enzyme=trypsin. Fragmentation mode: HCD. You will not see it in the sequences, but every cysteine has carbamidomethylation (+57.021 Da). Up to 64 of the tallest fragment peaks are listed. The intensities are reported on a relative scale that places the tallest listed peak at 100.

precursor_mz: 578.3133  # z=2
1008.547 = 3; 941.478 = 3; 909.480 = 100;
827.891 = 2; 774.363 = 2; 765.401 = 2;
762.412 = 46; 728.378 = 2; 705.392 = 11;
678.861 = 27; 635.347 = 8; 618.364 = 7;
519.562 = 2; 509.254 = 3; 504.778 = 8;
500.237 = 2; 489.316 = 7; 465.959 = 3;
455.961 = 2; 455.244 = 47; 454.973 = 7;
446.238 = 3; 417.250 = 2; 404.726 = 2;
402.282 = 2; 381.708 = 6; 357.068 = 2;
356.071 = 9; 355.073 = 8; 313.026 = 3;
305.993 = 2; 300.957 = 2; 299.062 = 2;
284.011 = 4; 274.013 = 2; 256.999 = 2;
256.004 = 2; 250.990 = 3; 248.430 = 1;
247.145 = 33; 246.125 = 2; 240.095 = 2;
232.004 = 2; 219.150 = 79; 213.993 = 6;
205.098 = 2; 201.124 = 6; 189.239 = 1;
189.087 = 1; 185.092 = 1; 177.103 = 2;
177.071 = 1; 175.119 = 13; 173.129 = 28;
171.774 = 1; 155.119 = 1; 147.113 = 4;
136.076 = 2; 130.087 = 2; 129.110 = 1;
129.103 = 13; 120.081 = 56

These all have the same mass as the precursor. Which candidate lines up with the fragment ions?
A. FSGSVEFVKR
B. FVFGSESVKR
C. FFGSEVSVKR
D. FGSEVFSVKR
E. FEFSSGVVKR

Option: B; peptide: FVFGSESVKR. b and y ions with a match: 4 for A, 12 for B, 5 for C, 6 for D and 4 for E.

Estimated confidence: 0.99
Marked peaks: 120.081: imm(F) | 175.119: y1 | 177.103: internal FG-CO | 205.098: internal FG | 219.150: a2 | 247.145: b2 | 381.708: y7(2+) | 402.282: y3 | 446.238: y8-H2O(2+) | 455.244: y8(2+) | 489.316: y4 | 504.778: y9(2+) | 618.364: y5 | 705.392: y6 | 762.412: y7 | 909.480: y8 | 1008.547: y9